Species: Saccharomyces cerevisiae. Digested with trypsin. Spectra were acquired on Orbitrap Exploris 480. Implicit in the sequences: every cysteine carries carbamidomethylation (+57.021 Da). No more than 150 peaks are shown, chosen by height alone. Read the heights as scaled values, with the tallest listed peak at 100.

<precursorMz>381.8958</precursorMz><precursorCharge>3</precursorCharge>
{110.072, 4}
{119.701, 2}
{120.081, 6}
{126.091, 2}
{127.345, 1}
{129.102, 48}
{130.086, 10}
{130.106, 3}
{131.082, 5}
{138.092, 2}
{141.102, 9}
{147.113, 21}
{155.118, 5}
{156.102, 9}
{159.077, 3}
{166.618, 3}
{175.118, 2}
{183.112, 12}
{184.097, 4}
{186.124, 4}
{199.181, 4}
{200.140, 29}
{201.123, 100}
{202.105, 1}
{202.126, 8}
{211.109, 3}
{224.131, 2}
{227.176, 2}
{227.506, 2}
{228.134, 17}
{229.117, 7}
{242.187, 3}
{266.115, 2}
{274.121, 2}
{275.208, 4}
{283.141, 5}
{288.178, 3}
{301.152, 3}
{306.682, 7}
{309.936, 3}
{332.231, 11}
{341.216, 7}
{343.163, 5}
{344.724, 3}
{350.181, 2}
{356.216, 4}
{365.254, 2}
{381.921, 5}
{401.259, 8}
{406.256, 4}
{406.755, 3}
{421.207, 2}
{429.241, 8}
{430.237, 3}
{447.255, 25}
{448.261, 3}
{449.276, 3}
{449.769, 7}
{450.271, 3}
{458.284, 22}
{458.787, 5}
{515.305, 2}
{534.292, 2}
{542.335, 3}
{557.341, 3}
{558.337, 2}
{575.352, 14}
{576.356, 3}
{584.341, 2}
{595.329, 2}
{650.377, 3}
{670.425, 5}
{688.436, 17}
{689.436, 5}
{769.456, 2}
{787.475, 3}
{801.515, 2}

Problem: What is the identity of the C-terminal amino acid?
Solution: Lysine, written K.

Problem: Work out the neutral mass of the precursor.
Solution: 1142.666 Da. Working: subtract the proton mass 1.00728 from the m/z, then multiply by 3.

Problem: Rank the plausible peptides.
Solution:
#1 DINLLKN[+0.9840]GKK, confident

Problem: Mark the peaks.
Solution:
* 129.102 = y(1)-H2O
* 130.086 = y(1)-NH3
* 130.106 = y(1)-H2O isotope
* 147.113 = y(1)
* 166.618 = y(3)++
* 186.124 = GK internal
* 199.181 = LL-CO internal
* 200.140 = IN-CO internal
* 201.123 = a(2)
* 202.126 = a(2) isotope
* 211.109 = b(2)-H2O
* 224.131 = y(4)++
* 227.176 = LL internal
* 228.134 = IN internal
* 229.117 = b(2)
* 242.187 = LK internal
* 275.208 = y(2)
* 288.178 = y(5)++
* 301.152 = KN[+0.9840]G internal
* 332.231 = y(3)
* 341.216 = INL internal
* 343.163 = b(3)
* 344.724 = y(6)++
* 401.259 = y(7)++
* 430.237 = y(4)-NH3
* 447.255 = y(4)
* 448.261 = y(4) isotope
* 449.769 = y(8)-NH3++
* 450.271 = y(8)-NH3++ isotope
* 458.284 = y(8)++
* 458.787 = y(8)++ isotope
* 575.352 = y(5)
* 576.356 = y(5) isotope
* 688.436 = y(6)
* 689.436 = y(6) isotope
* 801.515 = y(7)

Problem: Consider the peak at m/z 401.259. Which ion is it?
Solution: m/z 401.259 is assigned as y(7)++, that is, the last 7 residues (LLKNGKK), charge 2+.

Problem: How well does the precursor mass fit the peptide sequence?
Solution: Using the theoretical m/z of 381.8959, one obtains an error of -0.3 ppm.